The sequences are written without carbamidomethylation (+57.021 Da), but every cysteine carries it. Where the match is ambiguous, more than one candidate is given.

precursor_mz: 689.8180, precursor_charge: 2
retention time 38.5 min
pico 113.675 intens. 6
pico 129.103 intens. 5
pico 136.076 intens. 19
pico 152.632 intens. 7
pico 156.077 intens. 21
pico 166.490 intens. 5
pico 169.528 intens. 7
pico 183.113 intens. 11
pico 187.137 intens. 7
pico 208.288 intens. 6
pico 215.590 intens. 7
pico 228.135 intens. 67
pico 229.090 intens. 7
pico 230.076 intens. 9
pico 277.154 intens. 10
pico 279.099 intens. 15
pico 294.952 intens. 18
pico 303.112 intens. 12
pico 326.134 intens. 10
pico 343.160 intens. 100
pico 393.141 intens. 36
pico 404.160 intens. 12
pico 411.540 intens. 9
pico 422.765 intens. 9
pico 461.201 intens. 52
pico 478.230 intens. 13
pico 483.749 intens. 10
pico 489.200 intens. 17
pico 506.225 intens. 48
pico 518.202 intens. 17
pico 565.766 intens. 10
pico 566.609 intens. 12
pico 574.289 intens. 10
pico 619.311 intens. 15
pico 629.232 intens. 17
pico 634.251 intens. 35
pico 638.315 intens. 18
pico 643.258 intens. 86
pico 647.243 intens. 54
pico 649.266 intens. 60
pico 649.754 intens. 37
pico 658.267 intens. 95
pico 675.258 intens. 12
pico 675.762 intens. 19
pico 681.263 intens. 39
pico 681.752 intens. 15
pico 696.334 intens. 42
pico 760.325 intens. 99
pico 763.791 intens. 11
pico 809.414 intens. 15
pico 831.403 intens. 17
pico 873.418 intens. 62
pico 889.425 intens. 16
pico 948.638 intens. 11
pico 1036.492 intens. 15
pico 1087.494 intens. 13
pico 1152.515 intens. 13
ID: LNDYLIENTM(+15.99)H
Confidence: secure
Formula: C59H91N15O21S
Theoretical neutral mass: 1377.6235 Da
Mass error: -1.5 ppm
Share of listed intensity explained: 51%
From protein: Dynein axonemal heavy chain 6 (DNAH6, Q9C0G6)
Location: 443-453
Species: Homo sapiens
Precursor neutral mass: 1377.621 Da
Stretches of unproven order: L1-N2
Fragment ions:
pico 113.675 intens. 6 <unassigned>
pico 129.103 intens. 5 <unassigned>
pico 136.076 intens. 19 <Imm-Y>
pico 152.632 intens. 7 <unassigned>
pico 156.077 intens. 21 <y1>
pico 166.490 intens. 5 <unassigned>
pico 169.528 intens. 7 <unassigned>
pico 183.113 intens. 11 <unassigned>
pico 187.137 intens. 7 <unassigned>
pico 208.288 intens. 6 <unassigned>
pico 215.590 intens. 7 <unassigned>
pico 228.135 intens. 67 <b2>
pico 229.090 intens. 7 <unassigned>
pico 230.076 intens. 9 <ND internal>
pico 277.154 intens. 10 <YL internal>
pico 279.099 intens. 15 <DY internal>
pico 294.952 intens. 18 <unassigned>
pico 303.112 intens. 12 <y2>
pico 326.134 intens. 10 <b3-NH3>
pico 343.160 intens. 100 <b3>
pico 393.141 intens. 36 <NDY internal>
pico 404.160 intens. 12 <y3>
pico 411.540 intens. 9 <unassigned>
pico 422.765 intens. 9 <unassigned>
pico 461.201 intens. 52 <unassigned>
pico 478.230 intens. 13 <a4>
pico 483.749 intens. 10 <unassigned>
pico 489.200 intens. 17 <b4-NH3>
pico 506.225 intens. 48 <b4>
pico 518.202 intens. 17 <y4>
pico 565.766 intens. 10 <unassigned>
pico 566.609 intens. 12 <unassigned>
pico 574.289 intens. 10 <unassigned>
pico 619.311 intens. 15 <b5>
pico 629.232 intens. 17 <y5-H2O>
pico 634.251 intens. 35 <unassigned>
pico 638.315 intens. 18 <unassigned>
pico 643.258 intens. 86 <unassigned>
pico 647.243 intens. 54 <y5>
pico 649.266 intens. 60 <unassigned>
pico 649.754 intens. 37 <unassigned>
pico 658.267 intens. 95 <unassigned>
pico 675.258 intens. 12 <unassigned>
pico 675.762 intens. 19 <unassigned>
pico 681.263 intens. 39 <unassigned>
pico 681.752 intens. 15 <unassigned>
pico 696.334 intens. 42 <y6-CH4SO>
pico 760.325 intens. 99 <y6>
pico 763.791 intens. 11 <unassigned>
pico 809.414 intens. 15 <y7-CH4SO>
pico 831.403 intens. 17 <unassigned>
pico 873.418 intens. 62 <y7>
pico 889.425 intens. 16 <unassigned>
pico 948.638 intens. 11 <unassigned>
pico 1036.492 intens. 15 <y8>
pico 1087.494 intens. 13 <unassigned>
pico 1152.515 intens. 13 <unassigned>

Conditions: Organism of origin: Homo sapiens. Spectra were acquired by HCD fragmentation.